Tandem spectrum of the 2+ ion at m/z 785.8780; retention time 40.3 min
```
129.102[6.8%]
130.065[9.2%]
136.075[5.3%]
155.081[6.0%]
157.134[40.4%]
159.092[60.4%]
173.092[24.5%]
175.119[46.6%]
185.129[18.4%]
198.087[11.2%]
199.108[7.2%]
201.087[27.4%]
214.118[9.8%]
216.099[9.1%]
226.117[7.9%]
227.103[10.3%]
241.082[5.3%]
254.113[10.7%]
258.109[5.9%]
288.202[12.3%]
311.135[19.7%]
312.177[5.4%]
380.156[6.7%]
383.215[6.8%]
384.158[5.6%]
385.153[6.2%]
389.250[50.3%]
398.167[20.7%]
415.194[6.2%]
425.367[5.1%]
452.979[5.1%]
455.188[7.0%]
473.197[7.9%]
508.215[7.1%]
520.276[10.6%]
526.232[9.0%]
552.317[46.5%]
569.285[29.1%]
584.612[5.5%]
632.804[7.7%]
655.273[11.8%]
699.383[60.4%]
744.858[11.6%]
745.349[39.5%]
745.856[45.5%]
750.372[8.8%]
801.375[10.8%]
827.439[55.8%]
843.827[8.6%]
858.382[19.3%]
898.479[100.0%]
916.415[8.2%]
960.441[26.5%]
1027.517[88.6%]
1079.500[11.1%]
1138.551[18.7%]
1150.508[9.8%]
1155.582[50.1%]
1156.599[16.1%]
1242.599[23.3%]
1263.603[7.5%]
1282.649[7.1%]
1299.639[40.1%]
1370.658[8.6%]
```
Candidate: EAAGSQEAQFYTLR (confidence 99%)
Modifications: none; Calculated monoisotopic mass: 1569.7423 Da; From protein: Xaa-Arg dipeptidase (PM20D2, Q8IYS1); Neutral mass: 1569.741 Da; Residues whose order the peaks leave open: E1-A2
Explained peaks: 175.12 -> y1 +R; 288.20 -> y2 +L; 389.25 -> y3 +T; 552.32 -> y4 +Y; 699.38 -> y5 +F; 827.44 -> y6 +Q; 898.48 -> y7 +A; 1027.52 -> y8 +E; 1155.58 -> y9 +Q; 1242.60 -> y10 +S; 1299.64 -> y11 +G; 1370.66 -> y12 +A; 201.09 -> b2 +EA; 1138.55 -> y9-NH3; 569.29 -> y9-H2O^2; 254.11 -> b3-H2O; 311.14 -> b4-H2O; 398.17 -> b5-H2O; 526.23 -> b6-H2O; 655.27 -> b7-H2O; 173.09 -> a2; 198.09 -> int SQ-H2O; 216.10 -> int SQ; 258.11 -> int QE; 136.08 -> imm. Y

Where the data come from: Sample organism: Homo sapiens. MS/MS fragmentation: HCD.